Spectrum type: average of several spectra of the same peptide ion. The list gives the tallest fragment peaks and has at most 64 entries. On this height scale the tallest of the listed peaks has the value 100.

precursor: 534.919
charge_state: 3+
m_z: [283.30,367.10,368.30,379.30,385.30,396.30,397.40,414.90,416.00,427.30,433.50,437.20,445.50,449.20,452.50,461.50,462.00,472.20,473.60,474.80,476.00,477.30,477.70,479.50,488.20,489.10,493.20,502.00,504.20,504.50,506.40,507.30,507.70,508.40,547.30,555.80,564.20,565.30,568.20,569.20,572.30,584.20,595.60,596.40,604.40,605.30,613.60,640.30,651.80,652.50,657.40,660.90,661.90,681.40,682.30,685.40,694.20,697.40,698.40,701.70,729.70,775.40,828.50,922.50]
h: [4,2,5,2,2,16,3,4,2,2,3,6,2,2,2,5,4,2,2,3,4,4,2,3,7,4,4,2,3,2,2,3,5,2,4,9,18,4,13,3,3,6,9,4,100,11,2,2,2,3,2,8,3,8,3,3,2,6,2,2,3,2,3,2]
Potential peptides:
1) GPQLPAPNM[+15.9949]LMM[+15.9949]DR [95%]
Modifications: oxidation on M9 and oxidation on M12
Molecular formula: C66H111N19O21S3
Explained intensity: 55%
Protein: 3-hydroxydecanoyl-[acyl-carrier-protein] dehydratase (fabA, P0A6Q3)
Position in protein: 26-39
Protein's organism: Escherichia coli
Ions assigned: y3 = 437.20, y4 = 568.20, y5 = 681.40, y9²⁺ = 555.80, y10²⁺ = 604.40, b4 = 396.30, b5 = 493.20, b6 = 564.20, b8 = 775.40, b9 = 922.50, y10-H2O²⁺ or y10-NH3²⁺ = 595.60, b4 M+1 = 397.40, b6 M+1 = 565.30, y4 M+1 = 569.20, y5 M+1 = 682.30

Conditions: Sample source (organism): Escherichia coli. MS/MS fragmentation: CID. Fragments were measured at unit resolution, so match them within 0.5 m/z.